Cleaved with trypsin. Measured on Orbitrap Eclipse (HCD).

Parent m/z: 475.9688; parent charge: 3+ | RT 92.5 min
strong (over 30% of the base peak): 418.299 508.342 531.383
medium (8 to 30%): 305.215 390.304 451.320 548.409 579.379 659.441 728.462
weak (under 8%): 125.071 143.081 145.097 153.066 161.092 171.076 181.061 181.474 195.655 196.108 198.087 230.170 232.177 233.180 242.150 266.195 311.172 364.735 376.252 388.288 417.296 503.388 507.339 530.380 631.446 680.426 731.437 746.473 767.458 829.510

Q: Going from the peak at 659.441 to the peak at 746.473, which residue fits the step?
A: The interval measures 87.032 and matches serine (S), residue mass 87.032.

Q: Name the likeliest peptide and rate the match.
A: (+304.21)-ILQSTAGK(+304.21) (firm, 99%)

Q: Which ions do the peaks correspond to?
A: 242.150 internal LQ | 305.215 intact tag | 390.304 a1 | 418.299 b1 | 451.320 y1 | 503.388 a2 | 508.342 y2 | 531.383 b2 | 579.379 y3 | 631.446 a3 | 659.441 b3 | 680.426 y4 | 728.462 b4-H2O | 746.473 b4 | 767.458 y5 | 829.510 b5-H2O

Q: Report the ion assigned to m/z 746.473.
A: What appears at m/z 746.473 is b4, namely the first 4 residues (ILQS), charge 1+.

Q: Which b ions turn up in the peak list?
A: b1, b2, b3 and b4.